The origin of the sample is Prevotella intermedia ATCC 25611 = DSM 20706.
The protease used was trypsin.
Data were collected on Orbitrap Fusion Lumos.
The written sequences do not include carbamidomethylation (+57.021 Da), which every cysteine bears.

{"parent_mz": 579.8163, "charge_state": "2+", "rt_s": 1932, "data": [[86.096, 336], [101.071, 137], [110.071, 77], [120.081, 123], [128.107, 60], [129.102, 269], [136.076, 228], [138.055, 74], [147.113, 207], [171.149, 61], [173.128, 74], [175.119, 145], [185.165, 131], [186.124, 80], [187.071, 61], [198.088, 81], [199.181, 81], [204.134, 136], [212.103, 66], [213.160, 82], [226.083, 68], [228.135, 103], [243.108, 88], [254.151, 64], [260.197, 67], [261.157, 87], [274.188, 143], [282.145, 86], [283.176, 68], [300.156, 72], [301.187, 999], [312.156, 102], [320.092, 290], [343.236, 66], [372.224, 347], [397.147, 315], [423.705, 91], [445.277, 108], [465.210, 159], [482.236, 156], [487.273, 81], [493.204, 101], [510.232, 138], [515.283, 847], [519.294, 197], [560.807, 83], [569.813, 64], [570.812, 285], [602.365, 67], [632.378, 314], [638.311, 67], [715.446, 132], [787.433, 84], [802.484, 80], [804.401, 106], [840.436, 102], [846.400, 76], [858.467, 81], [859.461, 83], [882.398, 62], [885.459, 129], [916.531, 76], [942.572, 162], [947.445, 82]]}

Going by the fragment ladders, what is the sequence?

The precursor ion (m/z 579.8163, charge 2+) has a neutral mass of 1157.618 Da.

y ions: C-terminus first, starting mass water plus a proton (19.018):
y1 147.113: +128.095 = K
y2 204.134: +57.021 = G
y3 301.187: +97.053 = P
y4 372.224: +71.037 = A
y5 519.294: +147.070 = F
y6 632.378: +113.084 = L/I
y8 802.484: +170.106 = a gap (could be A + V, or G + L/I, in either order)
y9 916.531: +114.047 = N
Gap between the last y ion and the whole peptide (MH+): 242.09 = a gap (could be N + Q, in either order)

That gives (242.09 Da)N(170.106 Da)LFAPGK; these steps do not settle the rest. Leu and Ile weigh the same, so both are written L.

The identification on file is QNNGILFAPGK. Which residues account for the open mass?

242.09: QN, 242.102 by calculation
170.106: GI, 170.106 by calculation
Peptide mass: 1157.619 Da (calculated).

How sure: 99%
Peak labels:
ion	m/z
imm L/I	86.096
a1+	101.071
imm F	120.081
y1-H2O+	129.102
y1+	147.113
y2-H2O+	186.124
y2+	204.134
b2-NH3+	226.083
b2+	243.108
y3-H2O+	283.176
y3+	301.187
y4+	372.224
b4-NH3+	397.147
b5-NH3+	510.232
y5+	519.294
parent-H2O++	570.812
y6+	632.378
y8+	802.484
b8-H2O+	840.436
y9+	916.531